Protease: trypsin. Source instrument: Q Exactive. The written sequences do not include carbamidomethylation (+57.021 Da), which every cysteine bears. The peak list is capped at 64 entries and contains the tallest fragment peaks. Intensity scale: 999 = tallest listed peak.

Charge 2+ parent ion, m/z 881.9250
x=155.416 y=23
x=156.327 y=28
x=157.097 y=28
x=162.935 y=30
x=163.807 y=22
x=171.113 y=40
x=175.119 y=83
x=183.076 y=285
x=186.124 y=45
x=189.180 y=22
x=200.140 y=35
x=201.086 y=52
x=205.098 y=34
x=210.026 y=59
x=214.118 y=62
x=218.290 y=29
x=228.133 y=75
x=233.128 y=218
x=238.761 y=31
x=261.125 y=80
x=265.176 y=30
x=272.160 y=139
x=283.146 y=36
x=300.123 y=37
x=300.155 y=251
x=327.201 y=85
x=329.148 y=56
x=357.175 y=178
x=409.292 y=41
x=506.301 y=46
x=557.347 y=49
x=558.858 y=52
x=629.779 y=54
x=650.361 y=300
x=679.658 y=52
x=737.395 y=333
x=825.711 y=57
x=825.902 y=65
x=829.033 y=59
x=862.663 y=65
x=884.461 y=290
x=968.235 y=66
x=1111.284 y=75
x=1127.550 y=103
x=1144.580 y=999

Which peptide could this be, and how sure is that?
(ac)-SAVGFDPYFSPSYKR, probability 99%

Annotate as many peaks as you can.
internal VG 157.097
internal AV 171.113
y1 175.119
b2-H2O 183.076
b2 201.086
internal GF 205.098
internal AVG 228.133
internal PY-CO 233.128
internal PY 261.125
a3 272.160
b3 300.155
b4 357.175
y5 650.361
y6 737.395
y7 884.461
y9-NH3 1127.550
y9 1144.580